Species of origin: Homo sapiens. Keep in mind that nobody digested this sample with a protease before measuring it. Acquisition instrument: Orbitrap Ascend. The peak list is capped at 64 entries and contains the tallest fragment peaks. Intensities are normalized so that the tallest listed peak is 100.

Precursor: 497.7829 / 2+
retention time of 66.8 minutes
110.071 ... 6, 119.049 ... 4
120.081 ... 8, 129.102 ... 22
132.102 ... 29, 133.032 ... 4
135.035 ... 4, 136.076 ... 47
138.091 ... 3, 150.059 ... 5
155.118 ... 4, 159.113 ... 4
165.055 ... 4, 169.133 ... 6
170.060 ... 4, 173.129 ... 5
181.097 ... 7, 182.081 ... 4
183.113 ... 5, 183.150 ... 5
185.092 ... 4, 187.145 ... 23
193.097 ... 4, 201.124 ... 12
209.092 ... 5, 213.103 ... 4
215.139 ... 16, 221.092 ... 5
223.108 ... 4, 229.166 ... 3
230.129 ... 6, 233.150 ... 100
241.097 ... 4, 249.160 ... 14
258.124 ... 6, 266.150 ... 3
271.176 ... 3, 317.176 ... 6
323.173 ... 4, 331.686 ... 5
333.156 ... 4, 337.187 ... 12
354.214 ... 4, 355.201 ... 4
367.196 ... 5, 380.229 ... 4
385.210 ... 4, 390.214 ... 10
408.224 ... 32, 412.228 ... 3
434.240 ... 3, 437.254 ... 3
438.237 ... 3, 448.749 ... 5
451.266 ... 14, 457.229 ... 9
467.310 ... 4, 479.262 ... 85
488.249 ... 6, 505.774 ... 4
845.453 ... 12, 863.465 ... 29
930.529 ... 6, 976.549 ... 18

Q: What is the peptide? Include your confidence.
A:
#1 (pyro)-QPKAAPSVTL (99%)

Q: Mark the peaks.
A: y2 = 233.150, b5 = 479.262, b4 = 408.224, b9 = 863.465, y1 = 132.102, y2-H2O = 215.139, a5 = 451.266, b3 = 337.187, b9-H2O = 845.453, internal-VT = 201.124, b4-H2O = 390.214, a2 = 181.097, internal-VT-H2O = 183.113, b2 = 209.092, internal-VT-CO = 173.129, a4 = 380.229, b7-H2O++ = 323.173, internal-PSVT = 385.210, internal-PS = 185.092, internal-APSV = 355.201, internal-KAA = 271.176

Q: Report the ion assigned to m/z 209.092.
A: The peak at m/z 209.092 is b2: the first 2 residues (QP), charge 1+.

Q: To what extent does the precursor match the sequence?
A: The calculated m/z comes out at 497.7820, for an error of +1.8 ppm.

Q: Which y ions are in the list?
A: y1 and y2.